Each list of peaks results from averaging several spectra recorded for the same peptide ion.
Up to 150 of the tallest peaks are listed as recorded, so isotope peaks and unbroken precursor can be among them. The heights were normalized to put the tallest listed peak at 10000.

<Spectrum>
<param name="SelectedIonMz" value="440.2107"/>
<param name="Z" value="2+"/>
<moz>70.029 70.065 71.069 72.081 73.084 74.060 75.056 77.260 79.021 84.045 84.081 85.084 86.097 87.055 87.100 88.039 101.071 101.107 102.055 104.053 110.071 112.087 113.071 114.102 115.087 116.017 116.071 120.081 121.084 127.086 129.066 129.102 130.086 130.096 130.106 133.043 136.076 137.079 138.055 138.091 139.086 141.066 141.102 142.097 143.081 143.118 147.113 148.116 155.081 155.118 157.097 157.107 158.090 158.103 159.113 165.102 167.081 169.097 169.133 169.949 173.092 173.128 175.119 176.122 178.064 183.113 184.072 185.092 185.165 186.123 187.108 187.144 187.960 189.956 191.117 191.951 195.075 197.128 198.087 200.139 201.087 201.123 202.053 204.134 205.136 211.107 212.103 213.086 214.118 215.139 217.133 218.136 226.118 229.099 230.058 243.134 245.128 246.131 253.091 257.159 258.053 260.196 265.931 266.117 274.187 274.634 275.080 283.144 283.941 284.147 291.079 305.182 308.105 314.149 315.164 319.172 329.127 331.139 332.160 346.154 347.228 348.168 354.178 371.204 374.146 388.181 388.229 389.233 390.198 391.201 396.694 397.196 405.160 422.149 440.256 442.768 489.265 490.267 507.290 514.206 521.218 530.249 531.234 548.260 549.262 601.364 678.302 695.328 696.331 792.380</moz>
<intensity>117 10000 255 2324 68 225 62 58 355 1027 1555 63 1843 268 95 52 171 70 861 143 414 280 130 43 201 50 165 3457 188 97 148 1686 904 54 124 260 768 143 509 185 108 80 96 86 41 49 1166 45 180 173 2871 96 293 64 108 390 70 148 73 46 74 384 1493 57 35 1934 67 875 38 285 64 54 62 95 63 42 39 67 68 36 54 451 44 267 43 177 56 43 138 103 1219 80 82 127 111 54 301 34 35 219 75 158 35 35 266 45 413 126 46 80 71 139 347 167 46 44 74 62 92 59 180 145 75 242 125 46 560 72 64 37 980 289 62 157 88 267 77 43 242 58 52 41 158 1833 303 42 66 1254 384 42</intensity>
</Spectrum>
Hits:
  SPFC(+57.02)NVR [near certain, 99%]
Molecular formula: C37H58N12O11S
Monoisotopic mass: 878.4069 Da
Explained intensity: 60%
Order not fixed by the main ion series: none
Explained peaks:
ion	m/z
y1	175.119
y2	274.187
y3	388.229
y4	548.260
y4(2+)	274.634
y5	695.328
y5(2+)	348.168
y6	792.380
y6(2+)	396.694
b2	185.092
b3	332.160
y1-18	157.107
y1-17	158.090
y2-17	257.159
y3-17	371.204
y4-18	530.249
y4-17	531.234
y4-17(2+)	266.117
y5-17	678.302
y6-17(2+)	388.181
b2-18	167.081
b3-18	314.149
a2	157.097
internal NV-28	186.123
internal NV	214.118
internal PF-28	217.133
internal PF	245.128
internal C(+57.02)N	275.080
internal FC(+57.02)	308.105
internal C(+57.02)NV	374.146
internal PFC(+57.02)	405.160
internal FC(+57.02)N	422.149
internal FC(+57.02)NV	521.218
P immonium	70.065
V immonium	72.081
N immonium	87.055
R-17 immonium	112.087
F immonium	120.081
C(cam) immonium	133.043
P immonium 13C	71.069
V immonium 13C	73.084
F immonium 13C	121.084
a2 13C	158.103
y1 13C	176.122
internal PF-28 13C	218.136
internal PF 13C	246.131
y3 13C	389.233
y6(2+) 13C	397.196
y4 13C	549.262
y5 13C	696.331

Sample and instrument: The specimen is from Escherichia coli. The data were collected using HCD fragmentation.